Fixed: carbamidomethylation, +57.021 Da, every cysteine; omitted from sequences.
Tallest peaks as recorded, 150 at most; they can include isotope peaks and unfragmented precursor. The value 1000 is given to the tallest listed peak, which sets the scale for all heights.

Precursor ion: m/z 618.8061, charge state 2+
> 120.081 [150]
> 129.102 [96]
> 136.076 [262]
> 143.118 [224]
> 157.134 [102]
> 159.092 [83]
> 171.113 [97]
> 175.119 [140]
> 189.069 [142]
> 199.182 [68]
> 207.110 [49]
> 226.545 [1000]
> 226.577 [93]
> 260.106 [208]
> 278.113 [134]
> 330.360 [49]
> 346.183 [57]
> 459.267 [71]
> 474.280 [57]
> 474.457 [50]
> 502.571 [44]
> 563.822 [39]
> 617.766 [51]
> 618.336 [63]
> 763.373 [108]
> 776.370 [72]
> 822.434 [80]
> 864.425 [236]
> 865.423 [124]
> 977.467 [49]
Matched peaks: 159.09 W immonium, 175.12 y1+, 189.07 b2+, 260.11 b3+, 474.28 y3+, 763.37 y6+, 864.43 y7+, 865.42 y7+ 13C
Assignment: GMAITSSDWLR
Chance of being right: 0.99
Chemical formula: C53H85N15O17S
Calculated mass: 1235.5969 Da
Precursor error: +0.6 ppm
Matched intensity: 27%
From protein: Ubiquitin carboxyl-terminal hydrolase (FOMPIDRAFT_1038210, S8DYQ9)
Order not fixed by the main ion series: G1-M2, S6-D8, W9-L10

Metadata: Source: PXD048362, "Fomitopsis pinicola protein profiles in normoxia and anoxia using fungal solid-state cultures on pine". Sample origin: Fomitopsis pinicola. Digest: trypsin. The spectra were recorded on Orbitrap Exploris 480.